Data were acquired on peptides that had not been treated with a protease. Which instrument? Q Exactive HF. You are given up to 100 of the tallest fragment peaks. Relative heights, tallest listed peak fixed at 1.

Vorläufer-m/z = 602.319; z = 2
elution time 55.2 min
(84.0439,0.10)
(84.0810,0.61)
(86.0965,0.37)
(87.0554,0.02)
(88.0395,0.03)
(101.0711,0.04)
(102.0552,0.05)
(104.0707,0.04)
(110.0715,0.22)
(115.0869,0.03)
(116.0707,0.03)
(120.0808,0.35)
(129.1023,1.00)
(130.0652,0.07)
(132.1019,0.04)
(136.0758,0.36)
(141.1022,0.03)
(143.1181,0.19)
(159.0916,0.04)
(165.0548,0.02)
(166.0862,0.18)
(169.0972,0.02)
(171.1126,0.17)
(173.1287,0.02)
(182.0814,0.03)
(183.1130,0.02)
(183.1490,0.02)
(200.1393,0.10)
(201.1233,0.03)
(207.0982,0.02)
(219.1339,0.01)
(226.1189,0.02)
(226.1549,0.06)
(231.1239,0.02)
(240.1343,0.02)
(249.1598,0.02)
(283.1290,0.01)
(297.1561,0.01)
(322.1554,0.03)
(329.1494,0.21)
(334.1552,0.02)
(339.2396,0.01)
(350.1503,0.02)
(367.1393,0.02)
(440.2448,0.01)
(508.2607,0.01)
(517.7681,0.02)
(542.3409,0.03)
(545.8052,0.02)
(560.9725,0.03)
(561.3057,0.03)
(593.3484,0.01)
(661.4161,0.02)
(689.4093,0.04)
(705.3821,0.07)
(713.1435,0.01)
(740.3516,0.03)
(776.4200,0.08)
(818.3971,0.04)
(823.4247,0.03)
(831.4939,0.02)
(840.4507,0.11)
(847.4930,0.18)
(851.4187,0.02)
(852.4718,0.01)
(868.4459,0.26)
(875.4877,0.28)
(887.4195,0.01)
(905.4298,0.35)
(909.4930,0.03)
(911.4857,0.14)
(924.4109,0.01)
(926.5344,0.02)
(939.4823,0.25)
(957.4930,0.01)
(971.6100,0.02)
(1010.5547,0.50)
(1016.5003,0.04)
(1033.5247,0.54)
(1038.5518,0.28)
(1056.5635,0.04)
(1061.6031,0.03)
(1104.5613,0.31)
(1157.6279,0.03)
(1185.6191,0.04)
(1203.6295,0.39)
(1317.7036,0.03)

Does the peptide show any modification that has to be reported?
No modifications to list.

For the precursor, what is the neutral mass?
Using (m/z − 1.00728) × 2, the mass is 1202.623 Da.

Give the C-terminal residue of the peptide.
Phenylalanine (F)

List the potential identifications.
VAKSRFWYF
Confidence in the match: 99%
Also possible: none

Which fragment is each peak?
166.0862 [y1], 329.1494 [y2], 818.3971 [y5], 905.4298 [y6], 1033.5247 [y7], 1104.5613 [y8], 171.1126 [b2], 542.3409 [b5], 689.4093 [b6], 875.4877 [b7], 1038.5518 [b8], 887.4195 [y6-H2O], 1016.5003 [y7-NH3], 508.2607 [y7-H2O++], 143.1181 [a2], 661.4161 [a6], 847.4930 [a7], 1010.5547 [a8], 1203.6295 [prec], 84.0810 [immonium K-NH3], 120.0808 [immonium F], 136.0758 [immonium Y], 159.0916 [immonium W]

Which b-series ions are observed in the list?
b2, b5, b6, b7 and b8.

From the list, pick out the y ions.
y1, y2, y5, y6, y7 and y8.